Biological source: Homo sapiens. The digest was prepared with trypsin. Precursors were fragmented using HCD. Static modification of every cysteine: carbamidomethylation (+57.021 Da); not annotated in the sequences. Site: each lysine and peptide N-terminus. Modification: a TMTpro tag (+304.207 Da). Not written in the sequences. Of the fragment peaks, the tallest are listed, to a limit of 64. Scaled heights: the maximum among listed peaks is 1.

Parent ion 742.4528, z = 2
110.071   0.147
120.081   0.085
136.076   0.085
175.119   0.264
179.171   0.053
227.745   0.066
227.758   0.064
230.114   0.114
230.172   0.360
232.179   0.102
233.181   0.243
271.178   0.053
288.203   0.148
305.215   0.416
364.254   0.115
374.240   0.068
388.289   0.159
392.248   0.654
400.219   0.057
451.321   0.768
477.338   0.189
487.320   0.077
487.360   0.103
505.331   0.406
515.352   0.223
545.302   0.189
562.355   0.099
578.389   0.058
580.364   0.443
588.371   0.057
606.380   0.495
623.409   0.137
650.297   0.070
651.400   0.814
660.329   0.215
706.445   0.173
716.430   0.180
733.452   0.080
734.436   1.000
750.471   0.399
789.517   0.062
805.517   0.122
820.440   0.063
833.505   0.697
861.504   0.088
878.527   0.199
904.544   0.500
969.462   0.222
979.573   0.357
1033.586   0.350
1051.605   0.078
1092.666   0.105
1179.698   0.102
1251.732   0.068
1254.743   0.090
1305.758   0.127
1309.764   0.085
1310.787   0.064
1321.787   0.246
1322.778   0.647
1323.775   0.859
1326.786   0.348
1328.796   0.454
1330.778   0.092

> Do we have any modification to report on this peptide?
None to report.

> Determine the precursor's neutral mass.
M = (m/z − 1.00728) × 2 = 1482.891 Da.

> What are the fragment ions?
  734.436 b4
  651.400 y3
  451.321 y1
  833.505 b5
  392.248 b1
  904.544 b6
  606.380 b3
  580.364 y2
  305.215 intact tag
  505.331 b2
  750.471 y4
  979.573 y6
  1033.586 b7
  878.527 y5
  477.338 a2
  716.430 b4-H2O
  706.445 a4
  805.517 a5
  364.254 a1
  230.114 TQ internal
  1092.666 y7
  562.355 y2-H2O
  861.504 y5-NH3
  733.452 parent-H2O^2
  487.320 b2-H2O
  578.389 a3
  588.371 b3-H2O
  400.219 TQVA internal

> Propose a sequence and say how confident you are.
SITQVAEK, confident, 99%

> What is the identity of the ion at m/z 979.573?
What appears at m/z 979.573 is y6, namely the last 6 residues (TQVAEK), charge 1+.